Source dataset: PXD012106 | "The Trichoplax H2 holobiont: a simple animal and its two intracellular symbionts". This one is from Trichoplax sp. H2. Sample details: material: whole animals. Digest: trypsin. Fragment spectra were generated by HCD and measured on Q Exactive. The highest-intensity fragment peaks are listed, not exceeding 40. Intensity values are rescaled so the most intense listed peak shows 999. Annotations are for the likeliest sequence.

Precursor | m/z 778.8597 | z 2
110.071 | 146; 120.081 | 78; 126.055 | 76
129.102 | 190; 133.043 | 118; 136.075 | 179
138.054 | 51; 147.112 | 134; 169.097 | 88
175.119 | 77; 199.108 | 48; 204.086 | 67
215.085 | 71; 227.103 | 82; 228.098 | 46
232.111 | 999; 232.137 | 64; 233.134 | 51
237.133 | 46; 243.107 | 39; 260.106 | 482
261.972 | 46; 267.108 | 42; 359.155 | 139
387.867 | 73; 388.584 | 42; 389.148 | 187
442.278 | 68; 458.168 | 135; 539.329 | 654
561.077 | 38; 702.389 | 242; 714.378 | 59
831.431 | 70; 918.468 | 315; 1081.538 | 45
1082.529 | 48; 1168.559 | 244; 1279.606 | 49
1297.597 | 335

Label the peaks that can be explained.
175.119 is y1 +R | 232.137 is y2 +G | 442.278 is y4 +PL | 539.329 is y5 +P | 702.389 is y6 +Y | 831.431 is y7 +E | 918.468 is y8 +S | 1081.538 is y9 +Y | 1168.559 is y10 +S | 1297.597 is y11 +E | 260.106 is b2 +C[Carbamidomethyl]V | 389.148 is b3 +E | 1279.606 is y11-H2O | 458.168 is b4-H2O | 133.043 is a1 | 232.111 is a2 | 136.075 is immonium Y

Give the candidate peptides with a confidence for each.
1. C[Carbamidomethyl]VESYSEYPPLGR, almost certain

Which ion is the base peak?
You are looking at a2 at m/z 232.111, which corresponds to the first 2 residues (CV), charge 1+, minus CO.

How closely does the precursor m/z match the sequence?
The calculated value is m/z 778.8561, and the resulting error is +4.6 ppm.